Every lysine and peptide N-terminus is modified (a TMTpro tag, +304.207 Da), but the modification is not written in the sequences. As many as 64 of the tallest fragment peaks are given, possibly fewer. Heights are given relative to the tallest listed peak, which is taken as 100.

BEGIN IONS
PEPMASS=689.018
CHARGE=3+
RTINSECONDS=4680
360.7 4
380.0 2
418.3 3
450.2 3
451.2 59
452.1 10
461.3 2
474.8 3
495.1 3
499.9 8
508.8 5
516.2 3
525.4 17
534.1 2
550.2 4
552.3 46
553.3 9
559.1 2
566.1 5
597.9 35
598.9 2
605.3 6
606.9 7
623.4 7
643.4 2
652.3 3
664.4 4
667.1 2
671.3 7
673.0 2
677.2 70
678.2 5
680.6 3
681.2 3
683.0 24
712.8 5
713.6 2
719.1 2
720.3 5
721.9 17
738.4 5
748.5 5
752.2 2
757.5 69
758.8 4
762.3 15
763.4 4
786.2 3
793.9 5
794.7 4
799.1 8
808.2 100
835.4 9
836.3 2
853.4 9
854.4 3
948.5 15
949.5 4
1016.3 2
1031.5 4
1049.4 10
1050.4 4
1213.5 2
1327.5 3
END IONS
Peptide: GVDGEWTYDDATK
P(correct): 99%
Formula: C79[13C]14H139N17[15N]4O31 | Explained intensity: 74% | Bond coverage: 9 of 12 | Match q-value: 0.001 | Measured neutral mass: 2064.032 Da
Ion assignments:
b12^2: 808.2
b11^2: 757.5
y1: 451.2
y2: 552.3
b8-18^2: 597.9
prec-18^3: 683.0
b7^2: 525.4
b10^2: 721.9
b5: 762.3
b6: 948.5
b7: 1049.4
y1 13C: 452.1
y5-18: 835.4
y5: 853.4
y2 13C: 553.3
y6-18^2: 499.9
y3: 623.4
y4: 738.4
y4-18: 720.3
y6^2: 508.8
b6 13C: 949.5
b9^2: 664.4
b5 13C: 763.4
b7-18: 1031.5
b7 13C: 1050.4
b7-18^2: 516.2
b6^2: 474.8
b9: 1327.5
y5 13C: 854.4
y8^2: 652.3
b2: 461.3
y5-18 13C: 836.3
y6: 1016.3

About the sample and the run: organism=Mus musculus. Recorded for this sample: strain: E14 embryonic stem cells, DPY30-mAID; material: cells; extract: immunoprecipitate; mixed conditions: vehicle (DMSO) 0 h and auxin 8 h; anti-RNA polymerase II and IgG control pull-downs. Cleavage enzyme: trypsin. Acquisition: CID on Orbitrap Fusion Lumos. MS2 resolution: low (0.5 m/z tolerance).